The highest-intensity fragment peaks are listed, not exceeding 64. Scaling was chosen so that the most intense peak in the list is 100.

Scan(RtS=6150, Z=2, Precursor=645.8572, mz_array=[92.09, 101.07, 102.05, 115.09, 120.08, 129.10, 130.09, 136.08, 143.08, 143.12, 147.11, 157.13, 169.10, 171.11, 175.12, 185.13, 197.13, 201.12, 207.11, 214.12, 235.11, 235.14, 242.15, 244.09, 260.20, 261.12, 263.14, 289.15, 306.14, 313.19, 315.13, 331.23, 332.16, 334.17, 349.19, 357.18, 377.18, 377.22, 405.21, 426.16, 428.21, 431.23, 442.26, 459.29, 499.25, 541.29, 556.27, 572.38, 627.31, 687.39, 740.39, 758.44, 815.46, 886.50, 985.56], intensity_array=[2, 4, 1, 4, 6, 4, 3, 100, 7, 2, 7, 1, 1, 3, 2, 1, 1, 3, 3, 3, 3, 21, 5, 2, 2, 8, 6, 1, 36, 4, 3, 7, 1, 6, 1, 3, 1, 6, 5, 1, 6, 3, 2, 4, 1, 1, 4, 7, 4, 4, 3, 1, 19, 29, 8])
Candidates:
* AAYVAGADLQALK	99%
Modifications: none; Chemical formula: C58H95N15O18; Theoretical neutral mass: 1289.6980 Da; Matched intensity: 85%; Bond coverage: 11 of 12; Precursor neutral mass: 1289.700 Da; Order not fixed by the main ion series: none
Annotated peaks:
- 101.07: immonium Q
- 115.09: a2
- 129.10: y1-H2O
- 130.09: y1-NH3
- 136.08: immonium Y
- 143.08: b2
- 143.12: int(VA-CO)
- 147.11: y1
- 157.13: int(AL-CO)
- 171.11: int(VA)
- 185.13: int(AL)
- 207.11: int(AY-CO)
- 235.11: int(AY)
- 235.14: int(YV-CO)
- 242.15: int(LQ)
- 244.09: int(GAD)
- 260.20: y2
- 263.14: int(YV)
- 306.14: b3
- 313.19: int(LQA)
- 315.13: int(AGAD)
- 331.23: y3
- 334.17: int(AYV)
- 357.18: int(DLQ)
- 405.21: b4
- 428.21: int(ADLQ)
- 442.26: y4-NH3
- 459.29: y4
- 572.38: y5
- 687.39: y6
- 758.44: y7
- 815.46: y8
- 886.50: y9
- 985.56: y10

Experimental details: Shipboard incubation experiments with natural coastal Antarctic phytoplankton communities tested whether zinc, iron and vitamin B12 limit growth. Seawater was amended with iron, zinc, B12, combinations, or the iron chelator desferrioxamine B, and the biomass was analysed by metaproteomics to detect zinc and iron stress proteins. Experimental condition: organism: marine phytoplankton community (marine metagenome); material: seawater particulate biomass on GFF filter; setting: coastal Antarctic surface ocean, shipboard incubation; treatment: zinc. Proteins were subjected to digestion with trypsin. Acquisition instrument: Orbitrap Fusion.